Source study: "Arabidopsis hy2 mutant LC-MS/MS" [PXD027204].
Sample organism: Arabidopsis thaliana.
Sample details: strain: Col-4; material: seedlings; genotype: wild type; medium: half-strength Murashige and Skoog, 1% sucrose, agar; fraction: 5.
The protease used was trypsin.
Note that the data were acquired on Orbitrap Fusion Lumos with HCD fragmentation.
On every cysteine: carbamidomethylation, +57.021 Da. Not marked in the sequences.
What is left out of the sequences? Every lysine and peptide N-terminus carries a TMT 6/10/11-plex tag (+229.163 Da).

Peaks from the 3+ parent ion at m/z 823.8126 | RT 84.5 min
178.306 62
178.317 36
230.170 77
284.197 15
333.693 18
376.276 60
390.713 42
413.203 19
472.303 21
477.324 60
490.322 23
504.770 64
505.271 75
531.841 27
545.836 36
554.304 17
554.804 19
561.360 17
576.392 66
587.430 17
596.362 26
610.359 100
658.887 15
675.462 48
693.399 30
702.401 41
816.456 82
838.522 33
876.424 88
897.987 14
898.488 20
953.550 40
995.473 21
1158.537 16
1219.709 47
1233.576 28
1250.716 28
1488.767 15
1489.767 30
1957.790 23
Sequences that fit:
- KTPASFEPSIDYVVTK - 99%
Chemical formula: C106[13C]12H188N21[15N]3O32 | Monoisotopic mass: 2468.4135 Da | Mass error: +1.0 ppm | Matched intensity: 56% | Neutral mass: 2468.416 Da
Annotation: 230.170 = intact tag, 376.276 = y1, 413.203 = PSID internal, 472.303 = b5++, 477.324 = y2, 545.836 = b6++, 576.392 = y3, 587.430 = b1, 610.359 = b7++, 658.887 = b8++, 675.462 = y4, 693.399 = b9-H2O++, 702.401 = b9++, 816.456 = b11++, 838.522 = y5, 897.987 = b12++, 898.488 = b12++ iso1, 953.550 = y6, 1219.709 = b7, 1250.716 = y9